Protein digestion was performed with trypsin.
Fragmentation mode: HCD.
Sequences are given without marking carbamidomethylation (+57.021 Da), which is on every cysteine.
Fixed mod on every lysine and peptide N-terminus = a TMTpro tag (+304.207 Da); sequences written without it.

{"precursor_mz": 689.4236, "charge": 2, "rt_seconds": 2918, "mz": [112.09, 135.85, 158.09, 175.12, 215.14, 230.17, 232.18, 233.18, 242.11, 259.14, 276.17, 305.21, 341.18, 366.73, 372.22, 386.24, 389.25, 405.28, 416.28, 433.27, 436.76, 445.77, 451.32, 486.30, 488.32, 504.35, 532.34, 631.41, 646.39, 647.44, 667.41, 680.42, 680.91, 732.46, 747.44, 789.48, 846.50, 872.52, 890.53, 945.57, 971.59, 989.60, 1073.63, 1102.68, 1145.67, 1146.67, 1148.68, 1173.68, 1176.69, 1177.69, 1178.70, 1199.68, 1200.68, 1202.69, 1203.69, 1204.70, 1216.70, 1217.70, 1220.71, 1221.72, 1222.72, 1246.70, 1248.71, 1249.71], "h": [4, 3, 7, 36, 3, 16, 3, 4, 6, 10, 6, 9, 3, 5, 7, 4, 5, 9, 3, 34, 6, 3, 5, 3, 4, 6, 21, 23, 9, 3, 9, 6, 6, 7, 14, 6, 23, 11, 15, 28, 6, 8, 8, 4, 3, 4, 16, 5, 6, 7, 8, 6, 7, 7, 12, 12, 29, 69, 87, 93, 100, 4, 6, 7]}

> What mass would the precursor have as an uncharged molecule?
First m/z − 1.00728, then × 2: 1376.833 Da.

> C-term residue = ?
Arginine, R.

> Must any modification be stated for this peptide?
The answer is no.

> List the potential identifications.
QVVTGTVLTR 99%

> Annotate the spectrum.
112.09 imm R-17, 158.09 y1-17, 175.12 y1, 259.14 y2-17, 276.17 y2, 305.21 intact tag, 372.22 y3-17, 389.25 y3, 405.28 a1, 433.27 b1, 488.32 y4, 504.35 a2, 532.34 b2, 631.41 b3, 646.39 y6, 680.42 prec-18^2, 680.91 prec-17^2, 732.46 b4, 747.44 y7, 789.48 b5, 846.50 y8, 872.52 b6-18, 890.53 b6, 945.57 y9, 971.59 b7-18, 989.60 b7, 1102.68 b8

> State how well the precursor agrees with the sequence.
Calculation gives m/z 689.4229, hence an error of +1.0 ppm.

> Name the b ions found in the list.
b1, b2, b3, b4, b5, b6, b7 and b8.

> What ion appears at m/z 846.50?
At m/z 846.50 the ion is y8, which denotes the last 8 residues (VTGTVLTR), charge 1+.